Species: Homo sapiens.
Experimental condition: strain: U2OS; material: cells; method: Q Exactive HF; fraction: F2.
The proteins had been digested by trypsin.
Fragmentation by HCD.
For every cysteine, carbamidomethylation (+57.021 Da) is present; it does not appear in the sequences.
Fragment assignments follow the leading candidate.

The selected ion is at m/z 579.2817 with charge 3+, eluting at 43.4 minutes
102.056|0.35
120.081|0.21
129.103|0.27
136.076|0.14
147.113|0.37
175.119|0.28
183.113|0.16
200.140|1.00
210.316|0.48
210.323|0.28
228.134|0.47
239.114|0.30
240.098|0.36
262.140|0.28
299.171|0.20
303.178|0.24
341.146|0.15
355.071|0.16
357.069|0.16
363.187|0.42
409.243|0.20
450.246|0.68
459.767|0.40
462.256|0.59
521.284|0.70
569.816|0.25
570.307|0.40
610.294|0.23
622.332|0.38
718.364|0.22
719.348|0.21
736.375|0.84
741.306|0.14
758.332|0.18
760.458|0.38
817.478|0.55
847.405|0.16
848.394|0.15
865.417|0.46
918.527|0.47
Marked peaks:
| m/z | ion |
|---|---|
| 175.119 | y(1) |
| 303.178 | y(2) |
| 450.246 | y(3) |
| 521.284 | y(4) |
| 622.332 | y(5) |
| 736.375 | y(6) |
| 865.417 | y(7) |
| 228.134 | b(2) |
| 299.171 | b(3) |
| 758.332 | b(7) |
| 718.364 | y(6)-18 |
| 847.405 | y(7)-18 |
| 848.394 | y(7)-17 |
| 741.306 | b(7)-17 |
| 200.140 | a(2) |
| 102.056 | immonium E |
| 120.081 | immonium F |
Peptide candidates:
1) NLANSEELENTAFQR: 0.99
PTMs: none
Chemical formula: C72H114N22O28
Monoisotopic mass: 1734.8173 Da
Precursor mass error: +3.4 ppm
Matched intensity: 48%
Bonds covered: 10 of 14
Source protein: Doublesex- and mab-3-related transcription factor A1 (DMRTA1, Q5VZB9)
Organism: Homo sapiens
Observed mass: 1734.823 Da